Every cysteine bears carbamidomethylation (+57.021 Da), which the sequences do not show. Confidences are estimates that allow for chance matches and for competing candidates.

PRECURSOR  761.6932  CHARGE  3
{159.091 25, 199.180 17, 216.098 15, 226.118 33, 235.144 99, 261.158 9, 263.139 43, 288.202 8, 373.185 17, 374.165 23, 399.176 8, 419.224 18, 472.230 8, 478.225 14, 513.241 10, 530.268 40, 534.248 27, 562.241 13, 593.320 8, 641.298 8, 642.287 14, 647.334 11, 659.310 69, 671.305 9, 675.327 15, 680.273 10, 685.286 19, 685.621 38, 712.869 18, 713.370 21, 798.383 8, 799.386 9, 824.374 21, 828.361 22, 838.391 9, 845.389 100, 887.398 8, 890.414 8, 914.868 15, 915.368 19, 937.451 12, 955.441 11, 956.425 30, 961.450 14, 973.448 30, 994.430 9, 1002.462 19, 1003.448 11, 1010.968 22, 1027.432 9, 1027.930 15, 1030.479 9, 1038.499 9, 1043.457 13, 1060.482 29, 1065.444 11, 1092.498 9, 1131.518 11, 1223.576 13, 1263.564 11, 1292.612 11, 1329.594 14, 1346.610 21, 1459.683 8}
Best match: VYYFNHITNASQWERPSGN
Certainty: 99%
Competing matches: none
Mods: none; Elemental formula: C103H143N29O31; Theoretical neutral mass: 2282.0505 Da; Mass error: +3.2 ppm; Explained intensity: 64%; Measured neutral mass: 2282.058 Da; Residues the ladder does not order: Y3-H6, P16-N19
Fragment matches: 845.389 (y7) | 235.144 (a2) | 659.310 (y6) | 263.139 (b2) | 530.268 (y5) | 973.448 (y8) | 956.425 (y8-NH3) | 1060.482 (y9) | 159.091 (immonium W) | 374.165 (y4) | 1010.968 (y17++) | 828.361 (y7-NH3) | 1346.610 (y12) | 824.374 (b6) | 1002.462 (y17-NH3++) | 216.098 (int TN) | 642.287 (y6-NH3) | 1329.594 (y12-NH3) | 478.225 (y8-H2O++) | 562.241 (int YFNH) | 1223.576 (b10) | 1043.457 (y9-NH3) | 937.451 (b7) | 1292.612 (b11-H2O) | 955.441 (b15++) | 1131.518 (y10) | 513.241 (y5-NH3) | 1038.499 (b8) | 1092.498 (y18++) | 399.176 (int FNH) | 1459.683 (y13) | 641.298 (y6-H2O) | 472.230 (int WER)

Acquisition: The sample is from Homo sapiens. Conditions of this sample: strain: LoVo. Fragment ions were generated by HCD.